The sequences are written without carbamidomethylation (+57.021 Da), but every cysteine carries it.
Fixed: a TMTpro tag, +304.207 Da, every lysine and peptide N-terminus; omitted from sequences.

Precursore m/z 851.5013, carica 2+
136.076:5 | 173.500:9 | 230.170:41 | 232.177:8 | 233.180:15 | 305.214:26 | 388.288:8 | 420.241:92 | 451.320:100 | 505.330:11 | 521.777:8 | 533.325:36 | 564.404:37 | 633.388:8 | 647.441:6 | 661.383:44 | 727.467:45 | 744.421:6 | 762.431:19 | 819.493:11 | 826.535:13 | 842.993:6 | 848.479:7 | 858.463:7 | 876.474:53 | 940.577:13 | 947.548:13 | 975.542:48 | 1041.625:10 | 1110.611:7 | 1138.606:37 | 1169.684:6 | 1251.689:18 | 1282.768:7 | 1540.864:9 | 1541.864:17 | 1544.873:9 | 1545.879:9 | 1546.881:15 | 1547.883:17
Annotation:
y1: 451.320
y2: 564.404
y3: 727.467
y4: 826.535
y5: 940.577
y6: 1041.625
y7: 1169.684
y8: 1282.768
b1: 420.241
b2: 533.325
b3: 661.383
b4: 762.431
b5: 876.474
b6: 975.542
b7: 1138.606
b8: 1251.689
b4-H2O: 744.421
b5-H2O: 858.463
a2: 505.330
a3: 633.388
a5: 848.479
a6: 947.548
a7: 1110.611
prec-NH3++: 842.993
imm(Y): 136.076
whole tag: 305.214
Top hit: DIQTNVYIK
Probability correct: 0.99
Calculated mass: 1700.9958 Da
Precursor error: -4.6 ppm
Matched intensity: 79%
Bond coverage: 8 of 8
Protein match: 26S proteasome non-ATPase regulatory subunit 8 (Psmd8, F1LMQ3)
Position in protein: 222-230
Protein's organism: Rattus norvegicus
Precursor neutral mass: 1700.988 Da
Residues whose order the peaks leave open: none

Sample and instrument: Origin (species): Rattus norvegicus. Sample details: material: whole brain. Protein digestion was performed with trypsin. Spectra from Orbitrap Fusion, fragmentation method HCD.